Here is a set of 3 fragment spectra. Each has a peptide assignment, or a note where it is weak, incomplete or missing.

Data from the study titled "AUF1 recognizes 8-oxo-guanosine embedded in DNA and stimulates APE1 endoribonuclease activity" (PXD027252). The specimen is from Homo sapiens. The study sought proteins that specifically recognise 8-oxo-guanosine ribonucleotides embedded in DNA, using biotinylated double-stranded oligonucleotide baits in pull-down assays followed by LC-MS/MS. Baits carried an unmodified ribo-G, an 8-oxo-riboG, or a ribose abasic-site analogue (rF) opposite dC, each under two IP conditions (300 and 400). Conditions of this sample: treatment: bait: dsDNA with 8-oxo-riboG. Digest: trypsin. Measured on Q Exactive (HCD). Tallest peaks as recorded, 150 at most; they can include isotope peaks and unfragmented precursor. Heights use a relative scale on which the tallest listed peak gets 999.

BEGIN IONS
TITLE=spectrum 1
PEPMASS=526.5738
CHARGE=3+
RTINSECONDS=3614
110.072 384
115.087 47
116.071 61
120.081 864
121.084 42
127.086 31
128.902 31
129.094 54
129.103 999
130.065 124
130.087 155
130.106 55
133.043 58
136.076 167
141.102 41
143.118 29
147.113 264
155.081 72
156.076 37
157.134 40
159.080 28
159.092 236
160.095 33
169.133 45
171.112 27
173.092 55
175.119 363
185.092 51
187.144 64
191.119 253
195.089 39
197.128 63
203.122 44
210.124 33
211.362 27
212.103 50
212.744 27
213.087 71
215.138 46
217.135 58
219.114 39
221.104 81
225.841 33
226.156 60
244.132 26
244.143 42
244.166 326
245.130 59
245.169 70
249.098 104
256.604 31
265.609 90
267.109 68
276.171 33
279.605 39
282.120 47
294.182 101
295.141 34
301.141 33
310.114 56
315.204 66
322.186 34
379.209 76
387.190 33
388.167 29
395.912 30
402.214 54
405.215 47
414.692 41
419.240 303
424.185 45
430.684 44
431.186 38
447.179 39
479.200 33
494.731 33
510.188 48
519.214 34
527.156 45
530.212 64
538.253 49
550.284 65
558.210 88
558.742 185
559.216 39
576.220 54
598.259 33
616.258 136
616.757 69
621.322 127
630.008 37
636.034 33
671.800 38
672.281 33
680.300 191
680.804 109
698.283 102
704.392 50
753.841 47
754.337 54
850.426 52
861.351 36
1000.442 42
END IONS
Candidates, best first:
1. AFKDEDTQAMPFR + a sodium ion in place of a proton (+21.982 Da) (site open), probability 90%
Protein match: Ovalbumin (SERPINB14, P01012)
Species: Gallus gallus
Precursor neutral mass: 1576.700 Da
Labelled peaks:
175.119: y1
322.186: y2
419.240: y3
210.124: y3++
550.284: y4
621.322: y5
850.426: y7
558.742: y9++
616.258: y10++
680.300: y11++
753.841: y12++
219.114: b2
479.200: b8++
402.214: y3-NH3
671.800: y11-NH3++
191.119: a2
120.081: F immonium
121.084: F immonium isotope
616.757: y10++ isotope
680.804: y11++ isotope
754.337: y12++ isotope

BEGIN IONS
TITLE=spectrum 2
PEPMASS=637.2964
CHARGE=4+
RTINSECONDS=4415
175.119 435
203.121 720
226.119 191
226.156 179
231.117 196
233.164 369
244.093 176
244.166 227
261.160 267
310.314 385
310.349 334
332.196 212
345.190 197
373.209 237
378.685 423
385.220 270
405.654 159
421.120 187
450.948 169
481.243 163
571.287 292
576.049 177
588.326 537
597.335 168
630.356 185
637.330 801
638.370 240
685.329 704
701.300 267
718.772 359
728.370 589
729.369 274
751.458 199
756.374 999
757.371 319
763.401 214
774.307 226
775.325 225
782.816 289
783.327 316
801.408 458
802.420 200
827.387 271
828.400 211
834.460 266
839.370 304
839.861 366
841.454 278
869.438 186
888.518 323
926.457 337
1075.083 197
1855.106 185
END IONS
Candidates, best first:
1. TSRPENAIIYNNNEDFQVGQAK with a calcium ion in place of two protons (+37.947 Da) (unlocalised), probability 40%
2. none of these, probability 60%
Precursor neutral mass: 2545.156 Da
Labelled peaks:
630.356: y6
701.300: y12++
782.816: y13++
839.370: y14++
345.190: b3
571.287: b5
685.329: b6
756.374: b7
378.685: b7++
869.438: b8
385.220: y4-H2O
774.307: y13-NH3++
728.370: a7
841.454: a8
729.369: a7 isotope
757.371: b7 isotope

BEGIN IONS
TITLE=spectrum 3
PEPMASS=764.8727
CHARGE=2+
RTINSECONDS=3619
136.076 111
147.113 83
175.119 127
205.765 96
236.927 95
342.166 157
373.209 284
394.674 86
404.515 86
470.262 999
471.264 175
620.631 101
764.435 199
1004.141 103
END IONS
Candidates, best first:
1. WRAAEMESPPEPK at M+1, probability 40%
2. none of these, probability 60%
Precursor neutral mass: 1527.731 Da (M+1 peak)
Labelled peaks:
147.113: y1
373.209: y3
470.262: y4
471.264: y4 isotope